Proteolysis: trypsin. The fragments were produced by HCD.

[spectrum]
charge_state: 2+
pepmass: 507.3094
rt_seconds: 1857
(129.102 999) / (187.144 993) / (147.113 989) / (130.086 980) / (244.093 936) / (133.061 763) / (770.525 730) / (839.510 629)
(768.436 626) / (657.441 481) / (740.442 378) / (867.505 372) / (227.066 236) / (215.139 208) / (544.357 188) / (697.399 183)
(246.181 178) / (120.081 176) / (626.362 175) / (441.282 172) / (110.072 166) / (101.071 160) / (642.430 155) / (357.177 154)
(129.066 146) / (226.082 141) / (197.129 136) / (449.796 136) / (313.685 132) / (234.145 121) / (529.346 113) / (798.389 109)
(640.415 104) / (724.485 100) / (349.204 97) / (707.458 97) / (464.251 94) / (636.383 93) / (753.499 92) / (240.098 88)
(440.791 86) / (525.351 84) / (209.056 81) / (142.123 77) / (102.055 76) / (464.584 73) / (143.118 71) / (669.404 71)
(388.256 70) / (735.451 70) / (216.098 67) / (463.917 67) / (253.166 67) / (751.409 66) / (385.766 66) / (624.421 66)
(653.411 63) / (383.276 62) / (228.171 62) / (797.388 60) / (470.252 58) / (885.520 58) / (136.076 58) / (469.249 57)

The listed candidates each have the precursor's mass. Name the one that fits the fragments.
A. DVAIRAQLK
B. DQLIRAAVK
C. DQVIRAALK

B; DQLIRAAVK. b and y ion matches: 6 for A, 16 for B and 6 for C.

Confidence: near certain, 99%
Ion assignments: 147.113 -> y1, 246.181 -> y2, 388.256 -> y4, 544.357 -> y5, 657.441 -> y6, 770.525 -> y7, 385.766 -> y7^2+, 449.796 -> y8^2+, 244.093 -> b2, 357.177 -> b3, 626.362 -> b5, 313.685 -> b5^2+, 697.399 -> b6, 349.204 -> b6^2+, 768.436 -> b7, 867.505 -> b8, 129.102 -> y1-H2O, 130.086 -> y1-NH3, 228.171 -> y2-H2O, 640.415 -> y6-NH3, 753.499 -> y7-NH3, 441.282 -> y8-NH3^2+, 226.082 -> b2-H2O, 227.066 -> b2-NH3, 751.409 -> b7-NH3, 216.098 -> a2, 669.404 -> a6, 740.442 -> a7, 839.510 -> a8, 383.276 -> internal LIR, 101.071 -> imm. Q